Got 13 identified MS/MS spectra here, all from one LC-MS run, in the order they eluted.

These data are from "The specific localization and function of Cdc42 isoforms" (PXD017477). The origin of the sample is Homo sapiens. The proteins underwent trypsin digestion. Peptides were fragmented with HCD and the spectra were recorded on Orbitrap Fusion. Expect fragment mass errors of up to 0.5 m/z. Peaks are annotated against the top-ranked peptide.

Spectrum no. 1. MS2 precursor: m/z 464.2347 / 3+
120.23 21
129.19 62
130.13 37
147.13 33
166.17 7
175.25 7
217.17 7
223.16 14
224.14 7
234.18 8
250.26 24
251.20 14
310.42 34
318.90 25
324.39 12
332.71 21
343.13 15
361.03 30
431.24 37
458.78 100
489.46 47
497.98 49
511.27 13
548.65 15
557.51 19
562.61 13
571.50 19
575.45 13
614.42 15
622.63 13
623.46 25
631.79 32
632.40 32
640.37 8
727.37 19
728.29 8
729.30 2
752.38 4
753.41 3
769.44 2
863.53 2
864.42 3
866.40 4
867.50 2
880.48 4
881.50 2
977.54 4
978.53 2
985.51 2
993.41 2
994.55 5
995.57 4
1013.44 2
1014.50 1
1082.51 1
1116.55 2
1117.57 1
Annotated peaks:
147.13 y1 +K
250.26 y2 +C
511.27 y4 +NF
640.37 y5 +E
727.37 y6 +S
864.42 y7 +H
993.41 y8 +E
575.45 y9 2+ +R
631.79 y10 2+ +L
332.71 b5 2+
880.48 b7 +SE
994.55 b8 +N
497.98 b8 2+
571.50 b9 2+ +F
129.19 y1-H2O
977.54 b8-NH3
562.61 b9-H2O 2+
120.23 imm(F)
728.29 y6 iso1
881.50 b7 iso1
978.53 b8-NH3 iso1
Peptide call: KLREHSENFCK
Confidence: fairly confident, 90%
Not ruled out: nothing close
Measured neutral mass: 1389.682 Da

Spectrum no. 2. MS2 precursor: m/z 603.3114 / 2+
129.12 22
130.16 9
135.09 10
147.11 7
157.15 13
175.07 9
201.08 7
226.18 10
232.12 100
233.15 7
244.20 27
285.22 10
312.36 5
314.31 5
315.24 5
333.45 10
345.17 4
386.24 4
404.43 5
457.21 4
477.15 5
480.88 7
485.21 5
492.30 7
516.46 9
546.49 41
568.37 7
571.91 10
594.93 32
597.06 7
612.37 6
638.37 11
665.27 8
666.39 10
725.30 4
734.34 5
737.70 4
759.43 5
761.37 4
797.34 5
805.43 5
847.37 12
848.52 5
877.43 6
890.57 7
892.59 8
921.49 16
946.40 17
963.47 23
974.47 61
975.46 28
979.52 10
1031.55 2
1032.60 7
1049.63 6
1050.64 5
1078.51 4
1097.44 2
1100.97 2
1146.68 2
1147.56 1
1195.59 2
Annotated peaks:
175.07 y1 +R
232.12 y2 +G
638.37 y6
921.49 y8 +PW
1049.63 y9 +Q
285.22 b2 +RQ
568.37 b4 +PW
665.27 b5 +P
333.45 b5 2+
974.47 b8 +PPD
157.15 y1-H2O
1032.60 y9-NH3
129.12 a1
734.34 a6
946.40 a8
516.46 b9 2+ or y9-H2O 2+
975.46 b8 iso1
Peptide call: RQPWPPPDGR
Confidence: confident, 99%
Not ruled out: nothing close
Modifications: none; Matched intensity: 48%; Measured neutral mass: 1204.608 Da; Order taken from the database: P3-W4, P6-D8

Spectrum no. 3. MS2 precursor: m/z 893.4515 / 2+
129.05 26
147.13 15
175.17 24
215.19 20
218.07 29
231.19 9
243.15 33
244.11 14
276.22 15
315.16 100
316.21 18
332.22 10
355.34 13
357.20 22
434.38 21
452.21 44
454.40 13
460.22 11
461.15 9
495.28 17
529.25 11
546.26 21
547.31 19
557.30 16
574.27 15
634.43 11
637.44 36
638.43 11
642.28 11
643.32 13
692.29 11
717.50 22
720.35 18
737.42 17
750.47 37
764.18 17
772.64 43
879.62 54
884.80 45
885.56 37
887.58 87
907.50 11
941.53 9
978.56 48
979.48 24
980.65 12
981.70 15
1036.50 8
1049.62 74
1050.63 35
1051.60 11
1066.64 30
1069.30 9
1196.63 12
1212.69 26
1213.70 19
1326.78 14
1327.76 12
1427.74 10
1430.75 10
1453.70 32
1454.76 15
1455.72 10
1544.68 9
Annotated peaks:
147.13 y1 +K
218.07 y2 +A
315.16 y3 +P
452.21 y4 +H
637.44 y6 +GK
750.47 y7 +L
879.62 y8 +E
978.56 y9 +V
1049.62 y10 +A
1212.69 y11 +Y
1326.78 y12 +N
772.64 y14 2+ +NC
243.15 b2 +LE
357.20 b3 +N
460.22 b4 +C
574.27 b5 +N
737.42 b6 +Y
907.50 b8 +AV
1036.50 b9 +E
129.05 y1-H2O
557.30 b5-NH3
720.35 b6-NH3
1453.70 b13-H2O
215.19 a2
546.26 a5
884.80 prec-H2O 2+
638.43 y6 iso1
979.48 y9 iso1
1050.63 y10 iso1
1213.70 y11 iso1
1327.76 y12 iso1
1454.76 b13-H2O iso1
Peptide call: LENCNYAVELGKHPAK
Confidence: fairly confident, 90%
Not ruled out: nothing close
Measured neutral mass: 1784.888 Da

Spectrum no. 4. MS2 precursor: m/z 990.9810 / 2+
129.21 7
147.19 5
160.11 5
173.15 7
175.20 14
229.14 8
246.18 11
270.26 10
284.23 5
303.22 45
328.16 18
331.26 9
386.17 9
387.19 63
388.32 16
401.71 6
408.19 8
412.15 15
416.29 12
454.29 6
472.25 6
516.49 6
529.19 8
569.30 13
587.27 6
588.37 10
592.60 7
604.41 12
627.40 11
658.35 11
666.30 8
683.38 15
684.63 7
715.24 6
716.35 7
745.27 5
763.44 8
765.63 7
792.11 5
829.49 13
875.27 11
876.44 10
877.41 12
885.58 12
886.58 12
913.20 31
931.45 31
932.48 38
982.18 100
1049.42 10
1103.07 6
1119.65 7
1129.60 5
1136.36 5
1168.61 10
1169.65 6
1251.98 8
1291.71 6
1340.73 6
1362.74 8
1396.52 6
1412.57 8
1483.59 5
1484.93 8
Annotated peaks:
175.20 y1 +R
246.18 y2 +A
604.41 y6
875.27 y8 +RD
1049.42 y10 +AC
1412.57 y13 +YAE
454.29 b4
569.30 b5 +D
932.48 b8 +YAE
229.14 y2-NH3
587.27 y6-NH3
715.24 b6-NH3
270.26 a3
982.18 prec-H2O 2+
Peptide call: ALLRDYAEACRDASAEAR
Confidence: fairly confident, 90%
Not ruled out: nothing close
Measured neutral mass: 1979.947 Da

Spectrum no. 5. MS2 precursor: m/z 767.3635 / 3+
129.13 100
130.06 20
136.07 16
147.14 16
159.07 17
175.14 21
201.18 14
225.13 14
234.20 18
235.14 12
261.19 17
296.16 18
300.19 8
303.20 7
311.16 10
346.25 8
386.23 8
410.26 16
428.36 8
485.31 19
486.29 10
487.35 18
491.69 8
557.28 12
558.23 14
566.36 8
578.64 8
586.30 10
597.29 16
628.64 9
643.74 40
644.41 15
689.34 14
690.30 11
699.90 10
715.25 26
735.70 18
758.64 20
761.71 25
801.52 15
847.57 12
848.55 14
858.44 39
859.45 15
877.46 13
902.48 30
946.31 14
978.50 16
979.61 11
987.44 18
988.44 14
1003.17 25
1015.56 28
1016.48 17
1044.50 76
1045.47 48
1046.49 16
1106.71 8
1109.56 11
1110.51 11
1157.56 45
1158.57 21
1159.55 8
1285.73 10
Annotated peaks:
175.14 y1 +R
597.29 y5
801.52 y7 +GF
858.44 y8 +G
987.44 y9 +E
1044.50 y10 +G
1157.56 y11 +I
1285.73 y12 +K
643.74 y12 2+
699.90 y13 2+ +L
946.31 y17 2+
1003.17 y18 2+ +N
159.07 b2 +GT
296.16 b3 +H
410.26 b4 +N
557.28 b5 +F
644.41 b6 +S
902.48 b8 +EE
1015.56 b9 +L
761.71 prec-H2O 3+
136.07 imm(Y)
859.45 y8 iso1
988.44 y9 iso1
1016.48 b9 iso1
1045.47 y10 iso1
1158.57 y11 iso1
Peptide call: GTHNFSEELKIGEGGFGCVYR
Confidence: fairly confident, 90%
Not ruled out: nothing close
Measured neutral mass: 2299.069 Da

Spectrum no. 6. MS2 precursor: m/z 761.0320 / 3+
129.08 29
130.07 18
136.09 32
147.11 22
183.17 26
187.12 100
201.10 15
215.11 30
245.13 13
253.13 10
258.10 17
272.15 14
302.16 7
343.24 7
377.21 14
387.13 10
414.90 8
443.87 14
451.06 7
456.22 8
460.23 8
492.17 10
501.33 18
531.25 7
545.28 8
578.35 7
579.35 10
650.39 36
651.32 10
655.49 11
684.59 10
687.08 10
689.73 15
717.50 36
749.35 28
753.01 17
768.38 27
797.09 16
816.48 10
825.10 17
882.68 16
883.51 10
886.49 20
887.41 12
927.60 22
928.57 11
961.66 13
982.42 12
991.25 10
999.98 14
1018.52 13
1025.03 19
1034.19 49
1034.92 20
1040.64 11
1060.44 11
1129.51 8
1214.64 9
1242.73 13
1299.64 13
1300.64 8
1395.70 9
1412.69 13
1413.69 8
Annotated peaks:
147.11 y1 +K
377.21 y3 +TE
492.17 y4 +D
579.35 y5 +S
749.35 y7 +VA
886.49 y8 +H
443.87 y8 2+
1299.64 y11 +SYY
1412.69 y12 +I
825.10 y14 2+ +HV
882.68 y15 2+ +D
1034.19 y18 2+ +SCL
215.11 b2 +TL
302.16 b3 +S
982.42 b9
1395.70 b12 +SYY
129.08 y1-H2O
258.10 y2-H2O
1025.03 y18-H2O 2+
387.13 b4-H2O
187.12 a2
650.39 y6 or y11 2+
136.09 imm(Y)
887.41 y8 iso1
1300.64 y11 iso1
1413.69 y12 iso1
Peptide call: TLSCLDHVISYYHVASDTEK
Confidence: fairly confident, 90%
Not ruled out: nothing close
Measured neutral mass: 2280.074 Da

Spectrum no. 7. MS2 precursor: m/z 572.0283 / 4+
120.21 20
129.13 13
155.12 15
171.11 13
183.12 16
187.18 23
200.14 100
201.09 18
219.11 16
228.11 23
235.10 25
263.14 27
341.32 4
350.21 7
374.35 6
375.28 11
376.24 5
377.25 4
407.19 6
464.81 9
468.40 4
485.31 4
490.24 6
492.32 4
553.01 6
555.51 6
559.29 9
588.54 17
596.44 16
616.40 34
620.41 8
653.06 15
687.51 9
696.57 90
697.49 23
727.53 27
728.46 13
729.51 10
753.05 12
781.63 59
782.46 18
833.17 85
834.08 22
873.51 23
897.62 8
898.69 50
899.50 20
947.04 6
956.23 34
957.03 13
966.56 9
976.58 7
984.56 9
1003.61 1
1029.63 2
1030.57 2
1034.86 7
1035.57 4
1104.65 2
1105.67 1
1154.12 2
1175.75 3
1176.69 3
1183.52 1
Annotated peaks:
620.41 y5
976.58 y8 +LKD
1104.65 y9 +Q
553.01 y9 2+
1175.75 y10 +A
588.54 y10 2+
653.06 y11 2+ +E
696.57 y12 2+ +S
464.81 y12 3+
753.05 y13 2+ +I
781.63 y14 2+ +G
833.17 y15 2+ +C
898.69 y16 2+ +M
956.23 y17 2+ +D
1029.63 y18 2+ +F
228.11 b2 +NL
375.28 b3 +F
490.24 b4 +D
129.13 y1-H2O
687.51 y12-H2O 2+
947.04 y17-H2O 2+
200.14 a2
120.21 imm(F)
1105.67 y9 iso1
1176.69 y10 iso1
Peptide call: NLFDMCGISEAQLKDRETSK
Confidence: fairly confident, 90%
Not ruled out: nothing close
Measured neutral mass: 2284.084 Da

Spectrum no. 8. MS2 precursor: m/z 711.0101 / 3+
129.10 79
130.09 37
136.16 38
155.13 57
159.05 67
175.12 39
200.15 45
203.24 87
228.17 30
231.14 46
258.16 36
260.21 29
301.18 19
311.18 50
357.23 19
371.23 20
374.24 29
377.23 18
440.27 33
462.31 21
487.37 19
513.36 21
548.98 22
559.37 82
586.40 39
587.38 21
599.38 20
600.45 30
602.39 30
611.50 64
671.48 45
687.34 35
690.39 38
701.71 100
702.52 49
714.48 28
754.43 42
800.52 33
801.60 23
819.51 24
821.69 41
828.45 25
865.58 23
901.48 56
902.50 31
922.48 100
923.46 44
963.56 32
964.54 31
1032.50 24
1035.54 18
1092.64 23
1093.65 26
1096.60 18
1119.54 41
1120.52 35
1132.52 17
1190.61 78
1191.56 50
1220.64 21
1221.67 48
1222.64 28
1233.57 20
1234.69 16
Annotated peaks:
175.12 y1 +R
462.31 y4 +SLS
559.37 y5 +P
690.39 y6 +M
819.51 y7 +E
922.48 y8 +C
1035.54 y9 +I
1221.67 y11 +DA
611.50 y11 2+
228.17 b2 +LN
357.23 b3 +E
599.38 b5 +KN
513.36 b9 2+
1096.60 b10 +A
548.98 b10 2+
602.39 y11-H2O 2+
200.15 a2
923.46 y8 iso1
1222.64 y11 iso1
Peptide call: LNEKNPDVDAICEMPSLSR
Confidence: fairly confident, 90%
Not ruled out: nothing close
Measured neutral mass: 2130.008 Da

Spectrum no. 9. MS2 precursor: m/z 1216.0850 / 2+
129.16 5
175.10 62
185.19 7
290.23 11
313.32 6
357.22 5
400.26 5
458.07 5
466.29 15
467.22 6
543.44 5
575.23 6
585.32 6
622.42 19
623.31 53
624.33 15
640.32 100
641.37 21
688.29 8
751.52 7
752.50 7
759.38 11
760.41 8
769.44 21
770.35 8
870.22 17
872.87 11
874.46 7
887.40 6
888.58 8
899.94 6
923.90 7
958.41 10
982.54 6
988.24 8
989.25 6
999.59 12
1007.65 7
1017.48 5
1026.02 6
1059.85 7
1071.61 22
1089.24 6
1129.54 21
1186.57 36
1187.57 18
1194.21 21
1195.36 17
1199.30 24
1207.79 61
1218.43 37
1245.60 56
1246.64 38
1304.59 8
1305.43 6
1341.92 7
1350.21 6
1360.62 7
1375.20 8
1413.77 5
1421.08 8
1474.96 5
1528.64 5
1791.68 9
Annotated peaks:
175.10 y1 +R
290.23 y2 +D
543.44 y4 +PR
640.32 y5 +P
769.44 y6 +E
999.59 y8 +TE
1245.60 y10 +VF
1360.62 y11 +D
872.87 y16 2+
923.90 y17 2+ +C
988.24 y18 2+ +Q
185.19 b2 +AL
313.32 b3 +Q
400.26 b4 +S
585.32 b6 +GQ
688.29 b7 +C
759.38 b8 +A
887.40 b10 +GA
958.41 b11 +A
1071.61 b12 +L
1186.57 b13 +D
1791.68 b18
622.42 y5-H2O
623.31 y5-NH3
751.52 y6-H2O
752.50 y6-NH3
982.54 y8-NH3
1129.54 y9-NH3
1007.65 y19-H2O 2+
870.22 b10-NH3
624.33 y5-NH3 iso1
641.37 y5 iso1
770.35 y6 iso1
1187.57 b13 iso1
1246.64 y10 iso1
Peptide call: ALQSGQCAGAALDVFTEEPPRDR
Confidence: fairly confident, 90%
Not ruled out: nothing close
Measured neutral mass: 2430.155 Da

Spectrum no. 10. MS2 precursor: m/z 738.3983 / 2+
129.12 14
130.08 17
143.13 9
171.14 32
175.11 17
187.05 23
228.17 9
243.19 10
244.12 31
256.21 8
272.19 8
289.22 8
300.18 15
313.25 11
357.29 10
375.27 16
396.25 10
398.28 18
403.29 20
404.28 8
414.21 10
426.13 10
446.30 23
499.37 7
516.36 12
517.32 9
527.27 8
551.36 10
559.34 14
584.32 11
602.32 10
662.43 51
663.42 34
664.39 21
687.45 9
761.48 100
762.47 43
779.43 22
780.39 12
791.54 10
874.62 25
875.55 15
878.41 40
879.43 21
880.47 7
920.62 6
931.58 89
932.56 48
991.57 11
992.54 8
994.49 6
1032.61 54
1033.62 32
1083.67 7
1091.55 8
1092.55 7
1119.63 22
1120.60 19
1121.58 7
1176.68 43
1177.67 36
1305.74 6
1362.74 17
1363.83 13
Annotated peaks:
175.11 y1 +R
375.27 y3 +TV
446.30 y4 +A
559.34 y5 +I
662.43 y6 +C
761.48 y7 +V
874.62 y8 +I
931.58 y9 +G
1032.61 y10 +T
1119.63 y11 +S
1176.68 y12 +G
1305.74 y13 +E
1362.74 y14 +G
171.14 b2 +IG
300.18 b3 +E
602.32 b7
256.21 y2-H2O
527.27 b6-H2O
584.32 b7-H2O
1083.67 b12-H2O
143.13 a2
272.19 a3
687.45 a8
357.29 b4 or y3-H2O
762.47 y7 iso1
875.55 y8 iso1
932.56 y9 iso1
1033.62 y10 iso1
1120.60 y11 iso1
1177.67 y12 iso1
1363.83 y14 iso1
Peptide call: IGEGSTGIVCIATVR
Confidence: fairly confident, 90%
Not ruled out: nothing close
Measured neutral mass: 1474.782 Da

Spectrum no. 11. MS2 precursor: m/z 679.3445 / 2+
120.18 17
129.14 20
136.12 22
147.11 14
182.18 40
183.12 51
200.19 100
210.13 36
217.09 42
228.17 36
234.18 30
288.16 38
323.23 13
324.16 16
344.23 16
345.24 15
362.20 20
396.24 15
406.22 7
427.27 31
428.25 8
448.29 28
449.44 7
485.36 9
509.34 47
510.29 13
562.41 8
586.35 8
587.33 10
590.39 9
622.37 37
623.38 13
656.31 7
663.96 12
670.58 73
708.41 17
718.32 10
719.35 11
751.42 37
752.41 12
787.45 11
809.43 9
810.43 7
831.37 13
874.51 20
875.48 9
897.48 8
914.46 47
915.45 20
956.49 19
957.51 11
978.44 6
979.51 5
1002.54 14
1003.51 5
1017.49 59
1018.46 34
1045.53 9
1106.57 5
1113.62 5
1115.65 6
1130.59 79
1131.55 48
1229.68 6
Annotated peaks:
147.11 y1 +K
234.18 y2 +S
362.20 y3 +Q
509.34 y4 +F
622.37 y5 +L
751.42 y6 +E
914.46 y7 +Y
1017.49 y8 +C
1130.59 y9 +L
1229.68 y10 +V
228.17 b2 +QV
129.14 y1-H2O
217.09 y2-NH3
344.23 y3-H2O
897.48 y7-NH3
1113.62 y9-NH3
210.13 b2-H2O
323.23 b3-H2O
324.16 b3-NH3
427.27 b4-NH3
718.32 b6-H2O
719.35 b6-NH3
831.37 b7-H2O
978.44 b8-H2O
1106.57 b9-H2O
200.19 a2
670.58 prec-H2O 2+
120.18 imm(F)
136.12 imm(Y)
428.25 b4-NH3 iso1
510.29 y4 iso1
623.38 y5 iso1
752.41 y6 iso1
915.45 y7 iso1
1018.46 y8 iso1
1131.55 y9 iso1
Peptide call: QVLCYELFQSK
Confidence: fairly confident, 90%
Not ruled out: nothing close
Measured neutral mass: 1356.674 Da

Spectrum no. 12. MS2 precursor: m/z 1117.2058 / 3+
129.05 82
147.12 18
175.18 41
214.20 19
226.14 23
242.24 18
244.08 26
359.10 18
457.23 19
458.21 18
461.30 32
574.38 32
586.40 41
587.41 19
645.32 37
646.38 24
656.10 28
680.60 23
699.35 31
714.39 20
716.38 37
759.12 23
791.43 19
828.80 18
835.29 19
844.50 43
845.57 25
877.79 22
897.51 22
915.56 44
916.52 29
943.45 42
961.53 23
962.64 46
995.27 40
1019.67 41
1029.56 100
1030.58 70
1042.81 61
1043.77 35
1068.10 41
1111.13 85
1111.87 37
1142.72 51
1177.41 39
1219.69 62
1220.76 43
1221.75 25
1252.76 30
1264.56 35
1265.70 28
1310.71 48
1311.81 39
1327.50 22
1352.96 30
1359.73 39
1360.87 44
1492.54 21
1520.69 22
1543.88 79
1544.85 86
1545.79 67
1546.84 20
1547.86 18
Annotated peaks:
175.18 y1 +R
461.30 y4 +SQA
574.38 y5 +L
645.32 y6 +A
716.38 y7 +A
844.50 y8 +Q
915.56 y9 +A
1029.56 y10 +N
1142.72 y11 +L
1310.71 y13 +PA
656.10 y13 2+
1042.81 y20 2+
242.24 b2 +KI
1352.96 b25 2+
1543.88 b29-H2O 2+
214.20 a2
845.57 y8 iso1
916.52 y9 iso1
1030.58 y10 iso1
1311.81 y13 iso1
Peptide call: KIYCVACQELDSDVDKDNPALNAQAALSQAR
Confidence: fairly confident, 90%
Not ruled out: nothing close
Measured neutral mass: 3348.596 Da

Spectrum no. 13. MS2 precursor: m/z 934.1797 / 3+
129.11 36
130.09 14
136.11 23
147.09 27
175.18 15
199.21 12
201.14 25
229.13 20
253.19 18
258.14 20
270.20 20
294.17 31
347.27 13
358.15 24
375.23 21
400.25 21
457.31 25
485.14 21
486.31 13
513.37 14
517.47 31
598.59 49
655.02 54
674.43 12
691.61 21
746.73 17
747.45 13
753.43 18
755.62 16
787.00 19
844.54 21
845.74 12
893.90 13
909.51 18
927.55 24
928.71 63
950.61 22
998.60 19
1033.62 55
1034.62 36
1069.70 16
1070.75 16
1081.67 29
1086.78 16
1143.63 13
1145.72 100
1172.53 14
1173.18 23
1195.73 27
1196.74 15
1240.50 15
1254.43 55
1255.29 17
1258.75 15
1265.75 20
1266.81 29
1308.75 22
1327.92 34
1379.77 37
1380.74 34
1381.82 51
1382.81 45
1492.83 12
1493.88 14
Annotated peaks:
147.09 y1 +K
294.17 y2 +F
457.31 y3 +Y
229.13 y3 2+
1033.62 y8
517.47 y8 2+
1265.75 y10 +CE
1379.77 y11 +N
1492.83 y12 +L
844.54 y22 3+
270.20 b2 +IR
485.14 b9 2+
1081.67 b10 +L
1195.73 b11 +N
598.59 b11 2+
1308.75 b12 +L
655.02 b12 2+
1254.43 b22 2+
1327.92 b23 2+ +F
129.11 y1-H2O
1145.72 y9-NH3
253.19 b2-NH3
950.61 b9-H2O
136.11 imm(Y)
1034.62 y8 iso1
1196.74 b11 iso1
1380.74 y11 iso1
Peptide call: IRPLNSEGTLNLLNCEPPRLIYFK
Confidence: fairly confident, 90%
Not ruled out: nothing close
Measured neutral mass: 2799.517 Da